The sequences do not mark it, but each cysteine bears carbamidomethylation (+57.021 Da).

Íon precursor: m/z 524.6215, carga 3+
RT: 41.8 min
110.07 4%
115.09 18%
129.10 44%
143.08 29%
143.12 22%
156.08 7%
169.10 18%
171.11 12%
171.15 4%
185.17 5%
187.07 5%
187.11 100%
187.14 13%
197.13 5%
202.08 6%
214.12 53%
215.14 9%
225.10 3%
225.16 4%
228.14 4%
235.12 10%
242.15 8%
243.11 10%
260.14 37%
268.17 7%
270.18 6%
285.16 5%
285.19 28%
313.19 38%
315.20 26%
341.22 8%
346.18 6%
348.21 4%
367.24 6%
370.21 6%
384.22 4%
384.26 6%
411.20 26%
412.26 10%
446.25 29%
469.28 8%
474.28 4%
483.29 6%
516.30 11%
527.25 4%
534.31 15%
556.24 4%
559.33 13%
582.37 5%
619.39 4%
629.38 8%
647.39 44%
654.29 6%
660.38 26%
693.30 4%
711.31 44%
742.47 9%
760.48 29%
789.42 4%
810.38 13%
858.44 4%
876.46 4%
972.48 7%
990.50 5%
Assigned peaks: y(2) +PA at 187.11; y(3) +K at 315.20; y(4) +M at 446.25; y(5) +I at 559.33; y(6) +T at 660.38; y(7) +E at 789.42; y(8) +S at 876.46; y(9) +N at 990.50; b(2) +AA at 143.08; b(3) +A at 214.12; b(4) +V at 313.19; b(5) +V at 412.26; b(6) +G at 469.28; b(7) +I at 582.37; y(2)-H2O at 169.10; y(8)-H2O at 858.44; y(9)-H2O at 972.48; a(2) at 115.09; a(4) at 285.19; a(5) at 384.26; int AV-CO at 143.12; int AV at 171.11; int TI-CO at 187.14; int TI-H2O at 197.13; int NS at 202.08; int TI at 215.14; int IN at 228.14; int AAV at 242.15; int MK at 260.14; int AVV at 270.18; int GIN at 285.16; int AAVV at 341.22; int TIM at 346.18; int VGIN at 384.22; int TIMK at 474.28
First choice: AAAVVGINSETIMKPA (99%)
PTMs: none; Chemical formula: C68H118N18O22S; Calculated mass: 1570.8389 Da; Measured neutral mass: 1570.843 Da; Stretches of unproven order: P15-A16

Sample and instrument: The sample is from Homo sapiens. Fragmentation was done with HCD.